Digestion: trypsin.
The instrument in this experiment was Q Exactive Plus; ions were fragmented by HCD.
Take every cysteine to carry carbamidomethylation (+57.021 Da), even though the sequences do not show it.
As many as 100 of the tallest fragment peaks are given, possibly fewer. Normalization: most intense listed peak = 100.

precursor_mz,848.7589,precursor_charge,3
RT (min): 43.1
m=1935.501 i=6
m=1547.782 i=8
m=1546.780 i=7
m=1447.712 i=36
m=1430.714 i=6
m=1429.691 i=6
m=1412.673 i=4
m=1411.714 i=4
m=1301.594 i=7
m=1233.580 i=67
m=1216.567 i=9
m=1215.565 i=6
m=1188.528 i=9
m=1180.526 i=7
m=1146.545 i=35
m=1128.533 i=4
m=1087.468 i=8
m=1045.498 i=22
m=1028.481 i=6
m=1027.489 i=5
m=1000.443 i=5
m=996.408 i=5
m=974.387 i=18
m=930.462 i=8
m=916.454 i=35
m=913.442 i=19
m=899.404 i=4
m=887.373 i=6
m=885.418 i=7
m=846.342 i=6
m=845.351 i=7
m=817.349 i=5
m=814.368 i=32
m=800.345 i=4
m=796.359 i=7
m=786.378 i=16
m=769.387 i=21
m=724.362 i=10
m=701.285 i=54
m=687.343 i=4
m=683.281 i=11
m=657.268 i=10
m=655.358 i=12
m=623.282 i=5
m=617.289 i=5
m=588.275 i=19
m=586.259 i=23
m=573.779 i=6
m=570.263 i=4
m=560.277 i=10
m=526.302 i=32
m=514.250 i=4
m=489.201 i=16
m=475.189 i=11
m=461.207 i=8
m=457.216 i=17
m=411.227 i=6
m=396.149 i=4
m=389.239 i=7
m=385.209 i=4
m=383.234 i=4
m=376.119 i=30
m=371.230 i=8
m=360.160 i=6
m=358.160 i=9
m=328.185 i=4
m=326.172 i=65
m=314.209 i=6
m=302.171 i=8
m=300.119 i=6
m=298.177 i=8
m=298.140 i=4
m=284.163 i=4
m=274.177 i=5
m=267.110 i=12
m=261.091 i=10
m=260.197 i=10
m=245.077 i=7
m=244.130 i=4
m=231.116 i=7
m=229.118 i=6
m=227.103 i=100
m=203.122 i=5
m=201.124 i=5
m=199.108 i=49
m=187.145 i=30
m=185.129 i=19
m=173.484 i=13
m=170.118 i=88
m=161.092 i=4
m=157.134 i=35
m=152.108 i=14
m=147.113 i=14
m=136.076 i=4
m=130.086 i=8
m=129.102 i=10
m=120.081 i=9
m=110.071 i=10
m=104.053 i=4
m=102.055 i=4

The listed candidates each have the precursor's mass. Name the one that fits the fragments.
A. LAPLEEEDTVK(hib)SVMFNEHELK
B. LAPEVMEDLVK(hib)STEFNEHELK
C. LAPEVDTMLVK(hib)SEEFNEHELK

LAPEVMEDLVK(hib)STEFNEHELK, labeled B. Count of matched b and y ions: 14 for A, 16 for B and 9 for C.

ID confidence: good
Peak identities:
- 102.055: immonium E
- 104.053: immonium M
- 110.071: immonium H
- 120.081: immonium F
- 129.102: y1-H2O
- 130.086: y1-NH3
- 147.113: y1
- 157.134: a2
- 185.129: b2
- 260.197: y2
- 298.140: int APE
- 326.172: int PEV
- 328.185: int DLV
- 358.160: int EDL
- 360.160: int EVM
- 371.230: y3-H2O
- 376.119: int MED
- 389.239: y3
- 411.227: b4
- 457.216: int PEVM
- 475.189: int VMED
- 489.201: int EVME
- 514.250: y8-H2O^2
- 526.302: y4
- 573.779: y9^2
- 586.259: int PEVME
- 617.289: y10^2
- 701.285: int PEVMED
- 724.362: y11^2
- 769.387: y6
- 916.454: y7
- 1027.489: y8-H2O
- 1028.481: y8-NH3
- 1045.498: y8
- 1128.533: y9-H2O
- 1146.545: y9
- 1215.565: y10-H2O
- 1233.580: y10
- 1429.691: y11-H2O
- 1447.712: y11
- 1546.780: y12
- 1547.782: y12 13C